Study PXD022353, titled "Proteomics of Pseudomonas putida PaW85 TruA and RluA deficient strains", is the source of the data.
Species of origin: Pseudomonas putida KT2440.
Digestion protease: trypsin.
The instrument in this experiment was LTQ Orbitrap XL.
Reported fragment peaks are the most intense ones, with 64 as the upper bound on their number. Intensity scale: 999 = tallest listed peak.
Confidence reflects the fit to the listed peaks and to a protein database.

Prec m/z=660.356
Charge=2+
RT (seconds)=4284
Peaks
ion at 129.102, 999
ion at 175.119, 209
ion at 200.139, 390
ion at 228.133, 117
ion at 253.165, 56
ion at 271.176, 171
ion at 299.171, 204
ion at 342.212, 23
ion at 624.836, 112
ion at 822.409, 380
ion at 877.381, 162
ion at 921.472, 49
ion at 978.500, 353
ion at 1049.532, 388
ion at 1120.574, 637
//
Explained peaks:
175.119,y1
822.409,y7
921.472,y8
978.500,y9
1049.532,y10
1120.574,y11
624.836,y12 2+
200.139,b2
271.176,b3
342.212,b4
253.165,b3-H2O
228.133,internal-QV
299.171,internal-QVA
Likeliest peptide: AKAAGVSQVAFDR
How sure: 0.99
Other possibilities: none close
Modifications: none
Monoisotopic mass: 1318.6993 Da
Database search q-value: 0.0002
Taxon: Pseudomonas putida
Stretches of unproven order: S7-D12